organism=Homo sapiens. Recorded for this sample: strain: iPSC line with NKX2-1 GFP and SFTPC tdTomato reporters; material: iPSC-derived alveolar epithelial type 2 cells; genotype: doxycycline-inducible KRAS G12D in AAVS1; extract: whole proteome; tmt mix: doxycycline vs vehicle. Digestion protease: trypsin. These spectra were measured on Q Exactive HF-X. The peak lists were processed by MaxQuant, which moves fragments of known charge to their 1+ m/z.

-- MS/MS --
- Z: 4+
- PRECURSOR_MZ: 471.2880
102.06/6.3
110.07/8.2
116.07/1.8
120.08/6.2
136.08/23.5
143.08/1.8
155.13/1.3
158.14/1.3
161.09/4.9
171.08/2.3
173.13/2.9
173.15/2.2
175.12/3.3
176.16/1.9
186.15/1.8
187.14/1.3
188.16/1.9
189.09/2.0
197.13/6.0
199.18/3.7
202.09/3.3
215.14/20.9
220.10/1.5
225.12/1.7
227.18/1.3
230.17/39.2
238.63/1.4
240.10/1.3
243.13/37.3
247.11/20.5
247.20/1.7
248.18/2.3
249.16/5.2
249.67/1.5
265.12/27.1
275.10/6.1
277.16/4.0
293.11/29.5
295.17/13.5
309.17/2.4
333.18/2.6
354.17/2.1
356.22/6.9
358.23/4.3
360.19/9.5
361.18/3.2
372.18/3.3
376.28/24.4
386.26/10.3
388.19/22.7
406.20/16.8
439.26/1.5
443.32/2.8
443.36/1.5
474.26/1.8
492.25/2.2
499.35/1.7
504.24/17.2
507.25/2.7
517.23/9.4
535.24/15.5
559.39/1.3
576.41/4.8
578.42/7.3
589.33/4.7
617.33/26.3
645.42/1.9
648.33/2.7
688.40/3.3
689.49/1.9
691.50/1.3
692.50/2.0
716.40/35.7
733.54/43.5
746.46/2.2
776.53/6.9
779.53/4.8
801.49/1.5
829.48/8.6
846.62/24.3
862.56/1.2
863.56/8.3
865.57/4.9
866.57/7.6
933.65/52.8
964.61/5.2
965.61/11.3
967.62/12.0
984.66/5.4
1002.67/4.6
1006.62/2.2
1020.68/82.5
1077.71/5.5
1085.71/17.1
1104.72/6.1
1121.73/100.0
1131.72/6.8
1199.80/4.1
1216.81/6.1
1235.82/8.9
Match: EYIEIITSSIK(tmt)K(tmt)
How sure: high, 99%
Alternatives: -
Calculated monoisotopic mass: 1881.1229 Da; Precursor mass error: +0.0 ppm; Share of listed intensity explained: 64%; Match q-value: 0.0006; Protein: Protein BRICK1 (BRK1, Q8WUW1); Taxon: Homo sapiens; Observed mass: 1881.123 Da
Identified fragments: a1 (102.06); imm(Y) (136.08); int. TS-CO (161.09); int. TS-H2O (171.08); int. IT-CO (187.14); int. TS (189.09); int. IT-H2O (197.13); int. II-CO (199.18); int. IT (215.14); int. IE-H2O (225.12); int. II (227.18); cleaved tag (230.17); int. IE (243.13); int. YI-CO (249.16); a2 (265.12); b2-H2O (275.10); int. YI (277.16); b2 (293.11); int. IEI (356.22); y1 (376.28); b3-H2O (388.19); b3 (406.20); a4 (507.25); b4-H2O (517.23); b4 (535.24); int. SSIK(tmt) (645.42); b5 (648.33); y2 (733.54); y3 (846.62); y4 (933.65); y5-H2O (1002.67); y5 (1020.68); y6 (1121.73); y7-H2O (1216.81)